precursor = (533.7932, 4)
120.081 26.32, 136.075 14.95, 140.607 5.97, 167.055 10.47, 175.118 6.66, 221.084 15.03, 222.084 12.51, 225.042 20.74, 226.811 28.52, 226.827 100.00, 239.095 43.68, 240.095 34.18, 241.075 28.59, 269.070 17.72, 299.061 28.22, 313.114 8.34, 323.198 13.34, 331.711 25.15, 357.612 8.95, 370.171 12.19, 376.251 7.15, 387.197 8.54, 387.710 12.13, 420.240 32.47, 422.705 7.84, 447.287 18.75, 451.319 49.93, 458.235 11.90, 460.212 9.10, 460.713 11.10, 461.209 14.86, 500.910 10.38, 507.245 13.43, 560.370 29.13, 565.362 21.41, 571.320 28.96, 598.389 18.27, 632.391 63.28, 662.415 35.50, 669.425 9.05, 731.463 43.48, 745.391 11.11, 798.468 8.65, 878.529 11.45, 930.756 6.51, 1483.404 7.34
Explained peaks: 451.319 y1 | 565.362 y2 | 662.415 y3 | 331.711 y3(2+) | 420.240 b1 | 632.391 b3 | 731.463 b4 | 878.529 b5 | 323.198 y3-NH3(2+) | 120.081 imm. F | 136.075 imm. Y
First choice: [+304.2071]-DIVVFYAEGGDPNK[+304.2071]
Reliability: very strong
Modified residues: a TMTpro tag on the N-terminus and a TMTpro tag on K14
Formula: C85[13C]14H152N18[15N]4O29
Monoisotopic mass: 2131.1447 Da
Mass error: -0.5 ppm
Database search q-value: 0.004
Protein match: Adventurous gliding motility protein U (B9G79_14345, A0A1Z3NB59)
Order not shown by the fragments: I2-V3, Y6-D11

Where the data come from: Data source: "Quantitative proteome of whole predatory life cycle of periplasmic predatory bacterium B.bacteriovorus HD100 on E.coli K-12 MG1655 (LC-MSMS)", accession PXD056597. Material from Bdellovibrio bacteriovorus HD100 was analysed. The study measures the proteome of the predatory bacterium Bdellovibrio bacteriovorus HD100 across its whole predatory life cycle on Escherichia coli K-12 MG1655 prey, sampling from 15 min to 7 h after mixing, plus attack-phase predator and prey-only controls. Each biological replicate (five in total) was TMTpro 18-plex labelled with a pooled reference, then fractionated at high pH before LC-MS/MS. The sample: strain: HD100 and K-12 MG1655; material: cell pellet; genotype: wild type; medium: Ca/HEPES buffer. Proteolysis was carried out with trypsin. The measurements were made on Orbitrap Fusion Lumos.